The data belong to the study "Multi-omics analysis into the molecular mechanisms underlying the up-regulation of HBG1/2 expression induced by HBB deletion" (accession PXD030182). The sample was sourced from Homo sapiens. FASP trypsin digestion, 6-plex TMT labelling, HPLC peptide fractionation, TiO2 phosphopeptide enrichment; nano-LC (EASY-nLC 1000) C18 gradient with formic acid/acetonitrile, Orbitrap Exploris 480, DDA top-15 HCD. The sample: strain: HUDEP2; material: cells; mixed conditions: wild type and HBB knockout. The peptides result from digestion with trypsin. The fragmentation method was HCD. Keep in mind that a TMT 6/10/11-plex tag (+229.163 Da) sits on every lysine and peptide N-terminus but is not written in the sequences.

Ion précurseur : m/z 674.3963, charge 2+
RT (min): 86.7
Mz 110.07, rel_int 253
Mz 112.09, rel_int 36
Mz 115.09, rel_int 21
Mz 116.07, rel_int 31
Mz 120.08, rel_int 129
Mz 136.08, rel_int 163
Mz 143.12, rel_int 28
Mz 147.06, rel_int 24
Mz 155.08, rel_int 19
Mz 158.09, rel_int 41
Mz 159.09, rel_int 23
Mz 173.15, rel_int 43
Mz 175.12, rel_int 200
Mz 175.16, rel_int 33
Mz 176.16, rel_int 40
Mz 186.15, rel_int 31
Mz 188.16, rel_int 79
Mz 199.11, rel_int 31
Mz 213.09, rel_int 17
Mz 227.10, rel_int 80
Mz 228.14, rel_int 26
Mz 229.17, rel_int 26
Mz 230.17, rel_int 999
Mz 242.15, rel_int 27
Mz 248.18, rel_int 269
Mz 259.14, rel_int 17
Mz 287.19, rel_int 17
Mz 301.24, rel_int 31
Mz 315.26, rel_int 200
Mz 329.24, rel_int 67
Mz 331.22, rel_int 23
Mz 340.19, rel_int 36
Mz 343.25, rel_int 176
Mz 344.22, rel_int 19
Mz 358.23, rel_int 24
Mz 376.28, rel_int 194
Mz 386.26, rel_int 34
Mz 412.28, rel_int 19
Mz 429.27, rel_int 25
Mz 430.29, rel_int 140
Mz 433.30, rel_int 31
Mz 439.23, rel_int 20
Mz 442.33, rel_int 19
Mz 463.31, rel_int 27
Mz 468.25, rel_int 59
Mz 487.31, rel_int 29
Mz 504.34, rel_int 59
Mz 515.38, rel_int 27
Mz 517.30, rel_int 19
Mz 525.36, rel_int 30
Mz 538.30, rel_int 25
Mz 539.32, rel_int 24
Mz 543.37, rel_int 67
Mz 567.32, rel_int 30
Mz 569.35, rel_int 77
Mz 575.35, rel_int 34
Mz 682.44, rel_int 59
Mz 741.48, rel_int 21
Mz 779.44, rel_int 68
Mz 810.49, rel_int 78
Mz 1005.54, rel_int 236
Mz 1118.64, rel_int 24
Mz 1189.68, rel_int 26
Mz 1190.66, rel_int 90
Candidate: LPELQVYTR, almost certain
Mods: only the fixed ones
Molecular formula: C59[13C]4H103N14[15N]O17
Mass error: +1.5 ppm
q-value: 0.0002
Protein: Surfeit locus protein 2 (SURF2, Q15527)
Location: 40-48
Neutral mass: 1346.778 Da
Labelled peaks: imm. R-NH3 at 112.09, imm. Y at 136.08, y1-NH3 at 158.09, y1 at 175.12, intact tag at 230.17, y2-NH3 at 259.14, a1 at 315.26, int. PEL at 340.19, b1 at 343.25, y3 at 439.23, int. PELQ at 468.25, y4 at 538.30, int. PELQV at 567.32, b3 at 569.35, b4 at 682.44, y6 at 779.44, b5 at 810.49, y8 at 1005.54